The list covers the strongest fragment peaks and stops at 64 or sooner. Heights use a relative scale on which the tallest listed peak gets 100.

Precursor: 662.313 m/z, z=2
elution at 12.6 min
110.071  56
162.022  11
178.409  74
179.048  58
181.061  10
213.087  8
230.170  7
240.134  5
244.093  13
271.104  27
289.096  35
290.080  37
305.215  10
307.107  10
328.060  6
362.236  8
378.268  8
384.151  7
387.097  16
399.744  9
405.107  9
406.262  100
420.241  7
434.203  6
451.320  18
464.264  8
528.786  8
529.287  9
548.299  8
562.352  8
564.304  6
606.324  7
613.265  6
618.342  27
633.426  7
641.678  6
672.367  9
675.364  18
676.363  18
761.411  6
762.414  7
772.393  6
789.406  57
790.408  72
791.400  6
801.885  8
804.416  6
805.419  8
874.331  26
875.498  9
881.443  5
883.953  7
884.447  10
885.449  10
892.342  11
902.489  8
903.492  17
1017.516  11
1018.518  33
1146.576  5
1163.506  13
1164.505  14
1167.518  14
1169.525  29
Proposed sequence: (+304.21)-TPDGNLDQC(+57.02)
Probability correct: 0.99
Could also be: none
PTMs: a TMTpro tag on the N-terminus and carbamidomethylation on C9
Calculated monoisotopic mass: 1322.6097 Da
Bond coverage: 7 of 8
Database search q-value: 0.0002
Source protein: High affinity cationic amino acid transporter 1 (SLC7A1, P30825)
Residues: 620-628
Neutral mass: 1322.611 Da
Stretches of unproven order: P2-D3
Labelled peaks: 406.26 is b1; 179.05 is y1; 789.41 is b5; 290.08 is y2-17; 289.10 is y2-18; 618.34 is b3; 675.36 is b4; 1017.52 is b7; 307.11 is y2; 305.22 is tag ion; 405.11 is y3-17; 902.49 is b6; 378.27 is a1; 384.15 is int PDGN; 761.41 is a5

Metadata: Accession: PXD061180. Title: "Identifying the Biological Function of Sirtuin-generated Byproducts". Sample source (organism): Homo sapiens. Sample conditions: strain: HCT116; material: cell lysate; extract: soluble fraction after 48-58 °C heat gradient; multiplexed treatments: water control, O-acetyl-ADP-ribose, ADP-ribose, nicotinamide, NAD, AMP (1 mM each). Proteolysis: trypsin. Spectra were acquired by HCD fragmentation; the instrument was Orbitrap Fusion Lumos.